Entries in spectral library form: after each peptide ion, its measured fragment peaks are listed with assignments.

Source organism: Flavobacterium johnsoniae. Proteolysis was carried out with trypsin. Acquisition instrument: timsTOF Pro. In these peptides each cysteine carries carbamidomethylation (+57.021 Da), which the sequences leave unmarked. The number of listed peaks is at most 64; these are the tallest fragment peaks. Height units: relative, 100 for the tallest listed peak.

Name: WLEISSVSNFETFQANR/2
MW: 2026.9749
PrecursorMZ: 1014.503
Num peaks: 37
360.195 3 y3
412.185 1
429.212 3 b3
470.261 1
488.261 4 y4
542.298 1 b4
543.291 3
558.216 1
597.297 2
611.319 1 b5-18
614.262 1
629.339 2 b5
635.330 3 y5
684.327 2
699.356 1
713.326 2
732.362 2
736.373 5 y6
797.423 2 b7-18
815.441 1 b7
817.407 1
861.368 1
865.416 2 y7
891.436 1
902.460 2 b8
974.473 1
996.986 2
1012.476 2 y8
1126.521 2 y9
1204.651 1
1213.567 7 y10
1312.637 1 y11
1399.667 2 y12
2009.937 12
2013.949 2
2027.979 100 prec
2032.915 7
Certainty: very high

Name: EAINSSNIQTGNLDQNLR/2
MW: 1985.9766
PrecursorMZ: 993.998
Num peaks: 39
428.214 2 b4
530.305 2 y4
642.322 1
645.331 4 y5
661.273 1
683.352 1
698.313 2 b7-18
700.375 1
716.340 9
744.366 4
758.418 3 y6
766.680 1
783.404 2
811.369 4
829.401 9 b8
837.425 2
872.461 3 y7
894.462 3
929.480 8 y8
957.473 1 b9
958.480 1
986.985 2
1030.526 9 y9
1032.558 3
1040.489 1
1059.474 1
1141.564 2 y10-17
1158.586 10 y10
1195.562 1
1213.571 1
1561.798 2
1676.824 3
1795.865 1
1934.927 2
1950.943 4
1952.953 8
1968.951 18
1986.984 100 prec
1991.791 2
Certainty: very high

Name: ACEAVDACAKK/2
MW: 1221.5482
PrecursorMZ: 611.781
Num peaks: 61
224.070 3
232.068 4
275.200 4
290.076 5
298.100 3
300.154 4 int. EAV
333.121 2 a3
361.115 17 b3
362.109 1
387.141 2
408.185 3
415.182 3 int. EAVD
432.149 3 b4
443.206 1
460.187 3 int. CEAV
486.222 3
493.209 3
496.252 4 y9(2+)
506.272 6 y4
514.257 3
532.263 12
533.278 2
566.285 6
567.747 5 y10-17(2+)
577.310 2 y5
603.292 4
619.222 3
629.238 4
646.245 3 b6
659.393 2
675.309 3 y6-17
689.372 3
692.337 21 y6
694.387 2
732.392 2
754.345 2
771.432 2
791.397 22 y7
794.426 4
806.396 2
844.439 3 y8-18
845.364 2
853.440 3
862.446 23 y8
865.308 9
877.307 2 b8
897.382 3
899.399 2
919.430 4
935.464 1
948.351 2 b9
949.429 4
973.467 2 y9-18
975.499 4
991.488 30 y9
1009.519 3
1025.571 1
1076.466 2 b10
1104.518 2
1151.516 15 y10
1222.564 100
Certainty: very high